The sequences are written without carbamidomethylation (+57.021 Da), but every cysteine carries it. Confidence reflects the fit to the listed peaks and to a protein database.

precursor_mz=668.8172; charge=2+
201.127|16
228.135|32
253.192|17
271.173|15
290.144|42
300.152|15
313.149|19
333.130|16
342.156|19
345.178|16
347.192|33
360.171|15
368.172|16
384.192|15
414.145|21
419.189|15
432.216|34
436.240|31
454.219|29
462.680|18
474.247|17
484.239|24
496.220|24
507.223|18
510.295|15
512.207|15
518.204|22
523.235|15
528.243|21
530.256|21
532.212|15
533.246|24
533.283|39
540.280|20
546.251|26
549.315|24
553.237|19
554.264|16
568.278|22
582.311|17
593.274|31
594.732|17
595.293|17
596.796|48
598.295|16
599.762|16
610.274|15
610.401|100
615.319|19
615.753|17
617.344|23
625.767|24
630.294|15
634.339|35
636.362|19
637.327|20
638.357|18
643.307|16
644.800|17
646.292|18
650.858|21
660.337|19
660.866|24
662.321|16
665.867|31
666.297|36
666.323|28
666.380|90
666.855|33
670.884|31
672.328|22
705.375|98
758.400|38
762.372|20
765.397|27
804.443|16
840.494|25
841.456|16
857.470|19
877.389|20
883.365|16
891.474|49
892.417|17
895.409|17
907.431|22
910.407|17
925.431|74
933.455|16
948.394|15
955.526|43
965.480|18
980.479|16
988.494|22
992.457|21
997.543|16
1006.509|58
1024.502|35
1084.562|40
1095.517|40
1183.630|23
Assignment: DSQDSVATSVAEK
Reliability: 0.90
Mods: none | Chemical formula: C53H89N15O25 | Theoretical neutral mass: 1335.6154 Da
What each peak is: 347.192 [y3] | 634.339 [y6] | 705.375 [y7] | 804.443 [y8] | 891.474 [y9] | 988.494 [y10-18] | 1006.509 [y10]

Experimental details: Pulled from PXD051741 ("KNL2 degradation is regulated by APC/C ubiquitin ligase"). Species sampled: Arabidopsis thaliana. Sample details: extract: IgG bead affinity purification, in-gel tryptic digest. For digestion, trypsin was used. Analysis was carried out on maXis.